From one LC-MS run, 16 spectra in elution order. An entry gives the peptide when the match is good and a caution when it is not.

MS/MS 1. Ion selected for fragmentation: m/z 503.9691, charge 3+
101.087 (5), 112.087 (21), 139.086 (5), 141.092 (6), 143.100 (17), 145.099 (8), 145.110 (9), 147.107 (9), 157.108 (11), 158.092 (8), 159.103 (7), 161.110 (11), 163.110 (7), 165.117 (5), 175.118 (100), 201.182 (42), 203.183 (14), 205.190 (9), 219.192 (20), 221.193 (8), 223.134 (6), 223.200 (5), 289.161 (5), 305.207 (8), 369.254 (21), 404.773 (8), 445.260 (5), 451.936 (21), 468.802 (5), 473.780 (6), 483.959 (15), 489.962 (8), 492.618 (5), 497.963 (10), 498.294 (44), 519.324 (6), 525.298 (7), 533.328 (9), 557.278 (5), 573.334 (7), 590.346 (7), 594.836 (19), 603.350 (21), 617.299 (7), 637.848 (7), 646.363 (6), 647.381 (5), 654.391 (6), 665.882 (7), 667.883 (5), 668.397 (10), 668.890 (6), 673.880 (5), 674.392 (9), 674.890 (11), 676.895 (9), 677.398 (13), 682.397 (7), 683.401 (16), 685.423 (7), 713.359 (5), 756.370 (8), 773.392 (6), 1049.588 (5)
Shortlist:
#1 [iTRAQ8plex]-K[iTRAQ8plex]AQQ[Deamidated]NRR (prob. 0.65)
#2 [iTRAQ8plex]-K[iTRAQ8plex]QAEGGRR (prob. 0.20)
The evidence is split between these peptides.
Neutral mass: 1508.885 Da
Assignments, taking the likeliest candidate: y1 = 175.118 | y3 = 445.260 | y3^2+ = 223.134 | y6 = 773.392 | b1^2+ = 369.254 | b2^2+ = 404.773 | b3^2+ = 468.802 | b4^2+ = 533.328 | b5^2+ = 590.346 | b6^2+ = 668.397 | y1-H2O = 157.108 | y1-NH3 = 158.092 | y4-NH3 = 557.278 | y6-NH3 = 756.370 | p-H2O^3+ = 497.963 | p-NH3^3+ = 498.294 | immonium R-NH3 = 112.087

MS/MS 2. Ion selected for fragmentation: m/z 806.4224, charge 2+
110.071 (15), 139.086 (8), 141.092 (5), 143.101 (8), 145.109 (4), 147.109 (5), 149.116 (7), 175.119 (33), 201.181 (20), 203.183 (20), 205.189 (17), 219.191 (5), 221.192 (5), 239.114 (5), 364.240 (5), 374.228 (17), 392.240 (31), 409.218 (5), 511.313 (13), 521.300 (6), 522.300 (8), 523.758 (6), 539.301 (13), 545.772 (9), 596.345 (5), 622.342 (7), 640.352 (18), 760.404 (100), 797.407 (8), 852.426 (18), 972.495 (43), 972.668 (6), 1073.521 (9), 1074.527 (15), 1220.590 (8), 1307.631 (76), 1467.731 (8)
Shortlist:
#1 [iTRAQ8plex]-SFTPDH[Oxidation]VVYAR (prob. 0.70)
Neutral mass: 1610.830 Da
Assignments: y1 = 175.119 | y3 = 409.218 | y6 = 760.404 | y8 = 972.495 | y9 = 1073.521 | y10 = 1220.590 | b1 = 392.240 | b2 = 539.301 | b3 = 640.352 | b5 = 852.426 | b2-H2O = 521.300 | b3-H2O = 622.342 | a1 = 364.240 | a2 = 511.313 | p-H2O^2+ = 797.407 | immonium H = 110.071

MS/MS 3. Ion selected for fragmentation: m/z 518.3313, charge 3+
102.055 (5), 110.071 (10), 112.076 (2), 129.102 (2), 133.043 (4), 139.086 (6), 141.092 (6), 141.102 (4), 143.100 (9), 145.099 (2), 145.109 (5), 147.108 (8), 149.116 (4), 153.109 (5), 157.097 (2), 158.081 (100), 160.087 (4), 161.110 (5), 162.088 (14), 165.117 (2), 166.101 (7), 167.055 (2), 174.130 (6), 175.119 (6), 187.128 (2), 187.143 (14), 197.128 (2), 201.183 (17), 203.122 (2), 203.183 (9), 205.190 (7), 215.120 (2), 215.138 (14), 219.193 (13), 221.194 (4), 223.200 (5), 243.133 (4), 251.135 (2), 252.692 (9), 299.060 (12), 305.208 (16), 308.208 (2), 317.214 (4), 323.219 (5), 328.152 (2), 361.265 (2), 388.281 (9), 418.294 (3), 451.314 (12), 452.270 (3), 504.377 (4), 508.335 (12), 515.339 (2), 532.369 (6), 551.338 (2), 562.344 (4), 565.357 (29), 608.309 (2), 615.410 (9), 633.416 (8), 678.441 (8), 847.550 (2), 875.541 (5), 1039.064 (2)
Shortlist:
#1 K[iTRAQ8plex]LSLELGGK[iTRAQ8plex] (prob. 0.55)
#2 [iTRAQ8plex]-KLSLELGGK[iTRAQ8plex] (prob. 0.10)
The site of the modification is ambiguous.
Neutral mass: 1551.972 Da
Assignments, taking the likeliest candidate: y1 = 451.314 | y2 = 508.335 | y3 = 565.357 | y4 = 678.441 | b3 = 633.416 | b3^2+ = 317.214 | b5 = 875.541 | y6-NH3^2+ = 452.270 | b3-H2O = 615.410 | b3-H2O^2+ = 308.208 | a5 = 847.550 | immonium E = 102.055 | intact tag = 305.208

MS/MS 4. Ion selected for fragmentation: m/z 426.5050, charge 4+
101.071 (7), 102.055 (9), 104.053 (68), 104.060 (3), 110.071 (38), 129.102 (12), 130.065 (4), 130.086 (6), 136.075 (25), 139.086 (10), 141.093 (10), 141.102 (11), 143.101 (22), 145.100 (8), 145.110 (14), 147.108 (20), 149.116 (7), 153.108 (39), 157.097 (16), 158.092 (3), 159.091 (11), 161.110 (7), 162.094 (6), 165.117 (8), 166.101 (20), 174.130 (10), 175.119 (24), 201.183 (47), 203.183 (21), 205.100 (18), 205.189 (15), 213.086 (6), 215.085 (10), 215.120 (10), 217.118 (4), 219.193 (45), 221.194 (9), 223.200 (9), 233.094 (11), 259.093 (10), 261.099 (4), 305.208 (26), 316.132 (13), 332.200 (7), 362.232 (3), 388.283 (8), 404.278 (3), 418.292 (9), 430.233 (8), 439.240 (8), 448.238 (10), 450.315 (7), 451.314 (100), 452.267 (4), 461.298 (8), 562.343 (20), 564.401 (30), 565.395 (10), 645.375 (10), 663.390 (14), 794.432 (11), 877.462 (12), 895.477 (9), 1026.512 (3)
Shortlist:
#1 K[iTRAQ8plex]ETMTMILK[iTRAQ8plex] (prob. 0.90)
Elemental formula: C61[13C]14H135N17[15N]2O20S2 | Mass error: -4.3 ppm | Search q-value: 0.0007 | Neutral mass: 1701.991 Da | Order not shown by the fragments: K1-E2
Assignments: y1 = 451.314 | y2 = 564.401 | b2 = 562.343 | b3 = 663.390 | b3^2+ = 332.200 | b4 = 794.432 | b5 = 895.477 | b5^2+ = 448.238 | b6 = 1026.512 | b3-H2O = 645.375 | b5-H2O = 877.462 | b5-H2O^2+ = 439.240 | immonium E = 102.055 | immonium M = 104.053 | intact tag = 305.208

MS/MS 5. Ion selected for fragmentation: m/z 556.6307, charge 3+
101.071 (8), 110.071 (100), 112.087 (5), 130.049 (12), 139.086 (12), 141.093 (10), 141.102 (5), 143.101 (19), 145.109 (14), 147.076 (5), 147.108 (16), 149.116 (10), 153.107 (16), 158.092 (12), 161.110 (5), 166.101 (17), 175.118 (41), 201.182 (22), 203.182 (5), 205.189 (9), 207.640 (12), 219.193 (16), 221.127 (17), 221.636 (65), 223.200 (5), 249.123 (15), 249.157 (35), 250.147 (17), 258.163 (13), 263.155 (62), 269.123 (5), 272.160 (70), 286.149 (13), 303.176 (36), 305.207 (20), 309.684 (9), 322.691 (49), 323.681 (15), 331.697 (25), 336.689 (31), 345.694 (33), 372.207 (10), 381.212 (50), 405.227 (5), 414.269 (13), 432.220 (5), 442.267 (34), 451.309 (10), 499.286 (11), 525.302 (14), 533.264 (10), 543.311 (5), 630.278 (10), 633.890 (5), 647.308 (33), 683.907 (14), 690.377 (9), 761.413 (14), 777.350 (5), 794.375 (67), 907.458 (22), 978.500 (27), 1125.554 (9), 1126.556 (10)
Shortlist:
#1 [iTRAQ8plex]-HGPFYYM[Oxidation]K[iTRAQ8plex] at M+1 (prob. 0.80)
Neutral mass: 1666.870 Da (M+1 peak)
Assignments: y1 = 451.309 | y3 = 761.413 | y3^2+ = 381.212 | b1 = 442.267 | b1^2+ = 221.636 | b2 = 499.286 | b2^2+ = 250.147 | b4^2+ = 372.207 | a1 = 414.269 | immonium H = 110.071 | intact tag = 305.207

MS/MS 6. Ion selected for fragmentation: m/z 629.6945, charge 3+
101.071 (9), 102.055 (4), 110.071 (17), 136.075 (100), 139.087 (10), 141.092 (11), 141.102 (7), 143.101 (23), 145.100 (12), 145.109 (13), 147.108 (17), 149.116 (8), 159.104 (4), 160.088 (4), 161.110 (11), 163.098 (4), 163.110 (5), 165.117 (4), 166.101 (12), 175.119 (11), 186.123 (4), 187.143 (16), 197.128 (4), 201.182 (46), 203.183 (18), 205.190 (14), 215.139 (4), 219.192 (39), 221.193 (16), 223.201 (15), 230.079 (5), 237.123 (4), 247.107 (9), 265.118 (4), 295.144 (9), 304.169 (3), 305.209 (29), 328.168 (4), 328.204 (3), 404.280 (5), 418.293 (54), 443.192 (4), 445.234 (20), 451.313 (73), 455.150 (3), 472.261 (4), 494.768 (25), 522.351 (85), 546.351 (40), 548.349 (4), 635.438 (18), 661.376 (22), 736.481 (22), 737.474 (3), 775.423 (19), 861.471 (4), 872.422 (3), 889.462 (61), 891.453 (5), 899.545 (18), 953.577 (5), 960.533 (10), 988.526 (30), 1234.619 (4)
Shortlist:
#1 [iTRAQ8plex]-LQN[Deamidated]NNVYTIAK[iTRAQ8plex] (prob. 0.98)
Elemental formula: C70[13C]14H139N21[15N]2O25 | Mass error: -5.6 ppm | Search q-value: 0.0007 | Neutral mass: 1886.062 Da | Order not shown by the fragments: none
Assignments: y1 = 451.313 | y2 = 522.351 | y3 = 635.438 | y4 = 736.481 | y5 = 899.545 | b1 = 418.293 | b2 = 546.351 | b3 = 661.376 | b4 = 775.423 | b5 = 889.462 | b6 = 988.526 | b8-H2O = 1234.619 | a5 = 861.471 | a6 = 960.533 | internal-TI-CO = 187.143 | internal-TI-H2O = 197.128 | internal-TI = 215.139 | internal-YT-CO = 237.123 | internal-YT-H2O = 247.107 | internal-YT = 265.118 | immonium Q = 101.071 | immonium Y = 136.075 | intact tag = 305.209

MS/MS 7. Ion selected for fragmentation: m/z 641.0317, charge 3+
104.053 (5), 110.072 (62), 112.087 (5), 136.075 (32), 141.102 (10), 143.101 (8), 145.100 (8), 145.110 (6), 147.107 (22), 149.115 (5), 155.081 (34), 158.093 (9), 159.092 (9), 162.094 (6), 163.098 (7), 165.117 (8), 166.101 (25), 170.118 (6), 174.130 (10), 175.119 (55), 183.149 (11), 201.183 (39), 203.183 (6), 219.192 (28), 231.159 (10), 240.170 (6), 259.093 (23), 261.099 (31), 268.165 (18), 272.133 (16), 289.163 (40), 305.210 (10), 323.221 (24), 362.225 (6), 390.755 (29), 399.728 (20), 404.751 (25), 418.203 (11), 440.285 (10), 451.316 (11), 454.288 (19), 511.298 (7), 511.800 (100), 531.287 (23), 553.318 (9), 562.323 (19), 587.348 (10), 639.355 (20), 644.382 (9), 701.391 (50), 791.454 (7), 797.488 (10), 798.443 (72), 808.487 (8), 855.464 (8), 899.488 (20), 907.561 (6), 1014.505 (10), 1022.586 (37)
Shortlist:
#1 [iTRAQ8plex]-RVTFVDTPGIIENR (prob. 0.99)
Elemental formula: C78[13C]7H141N24[15N]O25 | Mass error: -0.2 ppm | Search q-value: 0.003 | Neutral mass: 1920.073 Da | Specificity: one end was not made by the enzyme | Order not shown by the fragments: V2-F4
Assignments: y1 = 175.119 | y2 = 289.163 | y3 = 418.203 | y4 = 531.287 | y5 = 644.382 | y6 = 701.391 | y7 = 798.443 | y7^2+ = 399.728 | y8 = 899.488 | y9 = 1014.505 | b1^2+ = 231.159 | b4 = 808.487 | b4^2+ = 404.751 | b5 = 907.561 | b5^2+ = 454.288 | b6 = 1022.586 | b6^2+ = 511.800 | b7^2+ = 562.323 | b9^2+ = 639.355 | y1-NH3 = 158.093 | y2-NH3 = 272.133 | b7-H2O^2+ = 553.318 | internal-PG = 155.081 | internal-PGI = 268.165 | immonium R-NH3 = 112.087 | intact tag = 305.210

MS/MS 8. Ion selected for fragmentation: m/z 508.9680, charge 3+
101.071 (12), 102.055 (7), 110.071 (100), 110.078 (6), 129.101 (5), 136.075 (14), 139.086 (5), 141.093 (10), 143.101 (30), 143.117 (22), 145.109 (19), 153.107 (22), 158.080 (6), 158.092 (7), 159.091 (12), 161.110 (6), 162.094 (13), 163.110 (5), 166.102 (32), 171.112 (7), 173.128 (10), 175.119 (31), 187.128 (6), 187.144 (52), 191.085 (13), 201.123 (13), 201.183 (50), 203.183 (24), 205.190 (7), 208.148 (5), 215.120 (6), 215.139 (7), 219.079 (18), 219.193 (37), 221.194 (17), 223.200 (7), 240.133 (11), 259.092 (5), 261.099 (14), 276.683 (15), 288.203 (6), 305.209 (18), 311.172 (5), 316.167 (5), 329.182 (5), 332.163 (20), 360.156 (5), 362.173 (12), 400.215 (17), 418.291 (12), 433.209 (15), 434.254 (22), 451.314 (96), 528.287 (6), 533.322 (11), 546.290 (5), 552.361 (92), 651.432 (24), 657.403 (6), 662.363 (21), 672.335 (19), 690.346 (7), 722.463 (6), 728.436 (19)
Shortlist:
#1 TLM[Oxidation]ALGSLAVTK[iTRAQ8plex] (prob. 0.99)
Elemental formula: C60[13C]7H121N16[15N]O20S | Mass error: -5.1 ppm | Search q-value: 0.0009 | Neutral mass: 1523.882 Da | Order not shown by the fragments: T1-L2, G6-S7
Assignments: y1 = 451.314 | y2 = 552.361 | y2^2+ = 276.683 | y3 = 651.432 | y4 = 722.463 | b2 = 215.139 | b3 = 362.173 | b4 = 433.209 | b5 = 546.290 | b7 = 690.346 | b5-H2O = 528.287 | b7-H2O = 672.335 | a2 = 187.144 | internal-ALGS = 329.182 | internal-LM[Oxidation]A = 332.163 | intact tag = 305.209

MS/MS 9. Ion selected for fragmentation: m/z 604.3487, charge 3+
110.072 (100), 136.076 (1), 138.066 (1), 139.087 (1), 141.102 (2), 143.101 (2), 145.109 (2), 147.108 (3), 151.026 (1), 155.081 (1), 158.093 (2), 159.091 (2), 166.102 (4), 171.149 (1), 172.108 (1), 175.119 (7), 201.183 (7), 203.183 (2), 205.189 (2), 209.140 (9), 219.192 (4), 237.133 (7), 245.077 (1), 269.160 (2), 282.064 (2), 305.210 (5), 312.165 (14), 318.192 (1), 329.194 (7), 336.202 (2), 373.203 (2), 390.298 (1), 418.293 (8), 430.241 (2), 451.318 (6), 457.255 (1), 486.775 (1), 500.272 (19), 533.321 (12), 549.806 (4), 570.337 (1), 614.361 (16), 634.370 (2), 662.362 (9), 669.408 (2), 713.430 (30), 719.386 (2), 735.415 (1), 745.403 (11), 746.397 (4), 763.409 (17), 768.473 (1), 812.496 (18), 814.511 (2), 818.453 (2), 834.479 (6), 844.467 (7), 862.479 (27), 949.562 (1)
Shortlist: not identified
Neutral mass: 1810.024 Da

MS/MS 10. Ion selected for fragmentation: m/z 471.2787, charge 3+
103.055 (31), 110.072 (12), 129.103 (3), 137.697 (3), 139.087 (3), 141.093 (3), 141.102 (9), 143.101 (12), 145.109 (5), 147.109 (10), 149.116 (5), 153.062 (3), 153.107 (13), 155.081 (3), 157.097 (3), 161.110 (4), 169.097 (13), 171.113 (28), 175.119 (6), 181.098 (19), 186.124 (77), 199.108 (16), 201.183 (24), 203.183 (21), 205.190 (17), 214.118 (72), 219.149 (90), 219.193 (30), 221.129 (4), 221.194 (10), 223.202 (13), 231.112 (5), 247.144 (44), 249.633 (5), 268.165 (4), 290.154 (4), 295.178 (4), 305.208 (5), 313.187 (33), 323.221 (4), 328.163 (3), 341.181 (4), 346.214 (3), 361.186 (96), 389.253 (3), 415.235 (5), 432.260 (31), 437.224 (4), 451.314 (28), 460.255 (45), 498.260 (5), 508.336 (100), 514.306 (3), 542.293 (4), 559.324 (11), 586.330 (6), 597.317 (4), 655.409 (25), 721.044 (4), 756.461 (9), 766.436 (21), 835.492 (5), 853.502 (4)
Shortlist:
#1 FVNVVPTFGK[iTRAQ8plex] (prob. 0.99)
Elemental formula: C61[13C]7H106N15[15N]O16 | Mass error: -2.5 ppm | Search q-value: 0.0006 | Neutral mass: 1410.814 Da | Order not shown by the fragments: F1-V2
Assignments: y1 = 451.314 | y2 = 508.336 | y3 = 655.409 | y4 = 756.461 | y5 = 853.502 | b2 = 247.144 | b3 = 361.186 | b4 = 460.255 | b5 = 559.324 | y5-H2O = 835.492 | b5-NH3 = 542.293 | a2 = 219.149 | a4 = 432.260 | internal-PT-CO = 171.113 | internal-PT-H2O = 181.098 | internal-VN-CO = 186.124 | internal-PT = 199.108 | internal-VN = 214.118 | internal-VNV = 313.187

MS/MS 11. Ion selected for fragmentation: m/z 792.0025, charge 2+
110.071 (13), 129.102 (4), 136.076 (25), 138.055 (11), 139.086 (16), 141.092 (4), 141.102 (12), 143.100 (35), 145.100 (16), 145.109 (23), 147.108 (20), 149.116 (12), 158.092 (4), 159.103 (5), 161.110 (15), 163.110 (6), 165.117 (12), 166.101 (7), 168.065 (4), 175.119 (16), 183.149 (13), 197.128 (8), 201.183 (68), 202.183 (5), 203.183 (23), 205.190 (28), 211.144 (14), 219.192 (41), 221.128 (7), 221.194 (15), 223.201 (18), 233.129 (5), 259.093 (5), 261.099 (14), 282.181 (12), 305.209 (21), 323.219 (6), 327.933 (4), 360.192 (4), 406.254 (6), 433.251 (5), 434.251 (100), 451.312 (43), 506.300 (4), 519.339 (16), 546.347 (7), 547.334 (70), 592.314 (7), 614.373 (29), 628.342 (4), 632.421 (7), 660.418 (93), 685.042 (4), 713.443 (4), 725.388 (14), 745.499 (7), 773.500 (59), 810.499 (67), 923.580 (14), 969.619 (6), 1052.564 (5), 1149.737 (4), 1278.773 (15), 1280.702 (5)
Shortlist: none found
Neutral mass: 1581.990 Da

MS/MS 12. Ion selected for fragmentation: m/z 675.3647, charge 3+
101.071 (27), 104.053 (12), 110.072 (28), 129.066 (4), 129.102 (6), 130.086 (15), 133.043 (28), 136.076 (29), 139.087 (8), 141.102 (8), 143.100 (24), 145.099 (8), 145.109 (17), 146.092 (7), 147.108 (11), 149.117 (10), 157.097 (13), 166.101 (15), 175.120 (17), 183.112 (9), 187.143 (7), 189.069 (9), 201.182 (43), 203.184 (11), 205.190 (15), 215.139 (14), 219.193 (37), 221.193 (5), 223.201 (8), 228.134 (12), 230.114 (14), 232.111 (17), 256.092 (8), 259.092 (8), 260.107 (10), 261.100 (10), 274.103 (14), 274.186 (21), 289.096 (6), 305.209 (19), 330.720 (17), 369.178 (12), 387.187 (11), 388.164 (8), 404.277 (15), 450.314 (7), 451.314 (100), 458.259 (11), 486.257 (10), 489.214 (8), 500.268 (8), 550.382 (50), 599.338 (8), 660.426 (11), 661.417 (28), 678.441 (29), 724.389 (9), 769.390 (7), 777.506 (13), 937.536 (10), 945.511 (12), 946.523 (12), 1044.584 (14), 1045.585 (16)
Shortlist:
#1 VGDTLLGMATQC[Carbamidomethyl]VQVK[iTRAQ8plex] (prob. 0.99)
Elemental formula: C79[13C]7H150N23[15N]O27S2 | Mass error: -1.3 ppm | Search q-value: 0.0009 | Neutral mass: 2023.072 Da | Order not shown by the fragments: V1-G2, D3-L5, G7-Q11
Assignments: y1 = 451.314 | y2 = 550.382 | y3 = 678.441 | y4 = 777.506 | y5 = 937.536 | b2 = 157.097 | b5 = 486.257 | b6 = 599.338 | y3-H2O = 660.426 | y3-NH3 = 661.417 | b2-H2O = 139.087 | b8-H2O = 769.390 | a2 = 129.102 | a5 = 458.259 | internal-GDT-H2O = 256.092 | internal-GMA = 260.107 | internal-GDT = 274.103 | internal-GDTL = 387.187 | internal-QC[Carbamidomethyl]V = 388.164 | immonium Q = 101.071 | immonium M = 104.053 | immonium C(cam) = 133.043 | intact tag = 305.209

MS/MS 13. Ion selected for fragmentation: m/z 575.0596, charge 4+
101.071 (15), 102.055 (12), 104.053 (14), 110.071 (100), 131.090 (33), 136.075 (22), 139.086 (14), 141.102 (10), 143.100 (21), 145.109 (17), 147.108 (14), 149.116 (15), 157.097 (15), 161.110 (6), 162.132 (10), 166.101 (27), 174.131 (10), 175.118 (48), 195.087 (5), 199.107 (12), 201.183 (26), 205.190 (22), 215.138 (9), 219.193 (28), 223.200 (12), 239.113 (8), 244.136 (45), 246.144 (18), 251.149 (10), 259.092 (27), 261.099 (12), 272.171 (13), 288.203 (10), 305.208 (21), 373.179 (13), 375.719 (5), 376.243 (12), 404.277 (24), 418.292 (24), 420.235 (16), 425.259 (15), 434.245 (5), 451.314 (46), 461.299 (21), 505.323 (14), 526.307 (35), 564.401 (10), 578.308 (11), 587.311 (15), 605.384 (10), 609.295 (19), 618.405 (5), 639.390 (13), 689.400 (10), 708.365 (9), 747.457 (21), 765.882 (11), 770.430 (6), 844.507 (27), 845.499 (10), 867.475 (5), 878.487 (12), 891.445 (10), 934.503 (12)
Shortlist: no peptide assigned
Neutral mass: 2296.209 Da

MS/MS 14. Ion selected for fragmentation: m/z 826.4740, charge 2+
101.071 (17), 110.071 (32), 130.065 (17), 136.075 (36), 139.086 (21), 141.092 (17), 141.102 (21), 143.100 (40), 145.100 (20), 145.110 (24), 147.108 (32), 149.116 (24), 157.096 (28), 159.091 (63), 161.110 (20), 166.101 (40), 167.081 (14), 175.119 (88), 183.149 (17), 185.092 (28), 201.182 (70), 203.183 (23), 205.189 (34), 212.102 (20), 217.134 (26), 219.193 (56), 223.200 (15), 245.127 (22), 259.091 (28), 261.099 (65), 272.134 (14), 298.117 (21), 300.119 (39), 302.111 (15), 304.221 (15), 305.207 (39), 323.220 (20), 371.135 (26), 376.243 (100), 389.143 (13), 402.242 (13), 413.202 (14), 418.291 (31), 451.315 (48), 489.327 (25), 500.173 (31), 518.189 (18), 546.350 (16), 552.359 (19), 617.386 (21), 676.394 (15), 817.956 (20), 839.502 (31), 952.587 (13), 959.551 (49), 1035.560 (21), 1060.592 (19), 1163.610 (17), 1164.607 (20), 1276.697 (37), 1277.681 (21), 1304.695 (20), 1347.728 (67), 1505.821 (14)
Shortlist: unidentified
Neutral mass: 1650.933 Da

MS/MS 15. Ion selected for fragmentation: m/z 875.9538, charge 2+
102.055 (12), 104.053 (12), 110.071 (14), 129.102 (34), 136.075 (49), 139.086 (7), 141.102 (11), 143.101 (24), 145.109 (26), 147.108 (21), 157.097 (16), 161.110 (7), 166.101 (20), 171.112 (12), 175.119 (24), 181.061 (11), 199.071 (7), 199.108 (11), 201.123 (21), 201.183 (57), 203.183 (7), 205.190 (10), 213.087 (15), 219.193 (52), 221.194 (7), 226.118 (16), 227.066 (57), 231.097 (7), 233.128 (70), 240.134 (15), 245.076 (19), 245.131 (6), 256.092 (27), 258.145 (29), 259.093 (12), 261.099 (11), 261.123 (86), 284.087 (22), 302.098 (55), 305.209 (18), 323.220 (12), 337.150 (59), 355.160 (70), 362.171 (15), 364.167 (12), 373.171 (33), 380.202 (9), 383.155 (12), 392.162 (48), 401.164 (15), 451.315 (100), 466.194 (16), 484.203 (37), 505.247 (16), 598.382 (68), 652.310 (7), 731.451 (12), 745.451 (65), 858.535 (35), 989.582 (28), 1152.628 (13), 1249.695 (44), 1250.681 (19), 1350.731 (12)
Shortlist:
#1 EDGVTPYMIFFK[iTRAQ8plex] (prob. 0.99)
Elemental formula: C76[13C]7H123N16[15N]O22S | Mass error: -1.4 ppm | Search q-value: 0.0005 | Neutral mass: 1749.893 Da | Order not shown by the fragments: E1-D2
Assignments: y1 = 451.315 | y2 = 598.382 | y3 = 745.451 | y4 = 858.535 | y5 = 989.582 | y6 = 1152.628 | y7 = 1249.695 | y8 = 1350.731 | b2 = 245.076 | b3 = 302.098 | b4 = 401.164 | b2-H2O = 227.066 | b3-H2O = 284.087 | b4-H2O = 383.155 | b5-H2O = 484.203 | a1 = 102.055 | a4 = 373.171 | internal-GVT-H2O = 240.134 | internal-GVT = 258.145 | internal-TPY = 362.171 | internal-PYM = 392.162 | internal-PYMI = 505.247 | internal-PYMIF = 652.310 | immonium M = 104.053 | immonium Y = 136.075 | intact tag = 305.209

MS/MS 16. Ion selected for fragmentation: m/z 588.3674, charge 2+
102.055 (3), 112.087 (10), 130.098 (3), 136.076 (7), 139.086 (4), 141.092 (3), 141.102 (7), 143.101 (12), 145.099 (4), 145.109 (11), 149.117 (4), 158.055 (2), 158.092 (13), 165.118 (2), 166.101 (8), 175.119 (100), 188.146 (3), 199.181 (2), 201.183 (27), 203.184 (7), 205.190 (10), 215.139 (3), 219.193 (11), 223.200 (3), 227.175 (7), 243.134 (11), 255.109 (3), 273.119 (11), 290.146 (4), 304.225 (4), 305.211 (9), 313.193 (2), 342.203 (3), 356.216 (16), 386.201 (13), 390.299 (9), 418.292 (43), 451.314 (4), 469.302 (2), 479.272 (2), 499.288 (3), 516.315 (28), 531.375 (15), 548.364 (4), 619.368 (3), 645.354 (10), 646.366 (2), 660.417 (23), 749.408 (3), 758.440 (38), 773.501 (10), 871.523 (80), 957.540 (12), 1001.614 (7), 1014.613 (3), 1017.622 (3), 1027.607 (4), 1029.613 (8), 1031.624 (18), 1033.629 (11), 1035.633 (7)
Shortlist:
#1 [iTRAQ8plex]-LLQ[Deamidated]IIDR (prob. 0.95)
Elemental formula: C46[13C]7H94N13[15N]O15 | Mass error: -2.2 ppm | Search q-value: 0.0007 | Neutral mass: 1174.720 Da | Order not shown by the fragments: none
Assignments: y1 = 175.119 | y2 = 290.146 | y4 = 516.315 | y5 = 645.354 | y6 = 758.440 | b1 = 418.292 | b2 = 531.375 | b3 = 660.417 | b4 = 773.501 | b6 = 1001.614 | y1-NH3 = 158.092 | y2-NH3 = 273.119 | y3-NH3 = 386.201 | y4-NH3 = 499.288 | a1 = 390.299 | internal-II-CO = 199.181 | internal-LQ[Deamidated]-CO = 215.139 | internal-II = 227.175 | internal-LQ[Deamidated] = 243.134 | internal-IID = 342.203 | internal-LQ[Deamidated]I = 356.216 | internal-LQ[Deamidated]II = 469.302 | immonium R-NH3 = 112.087 | intact tag = 305.211

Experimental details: The digestion used trypsin. The spectra were recorded on Q Exactive.